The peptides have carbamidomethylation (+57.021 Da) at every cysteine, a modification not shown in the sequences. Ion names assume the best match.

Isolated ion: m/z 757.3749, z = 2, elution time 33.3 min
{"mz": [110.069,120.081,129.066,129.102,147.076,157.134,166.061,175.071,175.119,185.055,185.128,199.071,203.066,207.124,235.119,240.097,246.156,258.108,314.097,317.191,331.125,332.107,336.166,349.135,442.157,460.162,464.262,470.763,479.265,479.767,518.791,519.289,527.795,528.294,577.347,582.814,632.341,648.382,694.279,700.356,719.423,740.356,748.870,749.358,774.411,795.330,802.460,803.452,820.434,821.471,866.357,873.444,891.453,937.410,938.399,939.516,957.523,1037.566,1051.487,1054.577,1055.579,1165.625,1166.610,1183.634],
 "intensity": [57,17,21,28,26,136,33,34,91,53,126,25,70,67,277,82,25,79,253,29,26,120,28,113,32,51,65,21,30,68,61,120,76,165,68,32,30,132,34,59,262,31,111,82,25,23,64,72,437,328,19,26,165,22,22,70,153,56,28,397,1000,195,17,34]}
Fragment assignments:
  1054.577 y10
  235.119 int PH
  719.423 y7
  314.097 b3-H2O
  1165.625 y11-NH3
  957.523 y9
  157.134 int AL-CO
  648.382 y6
  185.128 int AL
  519.289 y10-NH3^2
  332.107 b3
  748.870 p-NH3^2
  175.119 y1
  240.097 int EQ-H2O
  258.108 int EQ
  527.795 y10^2
  803.452 y8-NH3
  203.066 b2
  939.516 y9-H2O
  577.347 y5
  207.124 int PH-CO
  464.262 y4
  802.460 y8-H2O
  518.791 y10-H2O^2
  110.069 imm. H
  1037.566 y10-NH3
  185.055 b2-H2O
  460.162 b4
  694.279 b6
  175.071 a2
  442.157 b4-H2O
  582.814 y11-H2O^2
  479.265 y9^2
  317.191 y3
  336.166 int PHT
  246.156 y2
  795.330 b7
  937.410 b9
  866.357 b8
  120.081 imm. F
Assignment: DSEQPHTAALFAAR
P(correct): 0.99
Other possibilities: none in contention
Chemical formula: C65H100N20O22
Share of listed intensity explained: 57%
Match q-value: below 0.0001
Precursor neutral mass: 1512.735 Da
Order not fixed by the main ion series: D1-S2

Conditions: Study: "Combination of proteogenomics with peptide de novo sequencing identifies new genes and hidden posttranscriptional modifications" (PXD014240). Source organism: Sordaria macrospora. Protein digestion was performed with trypsin.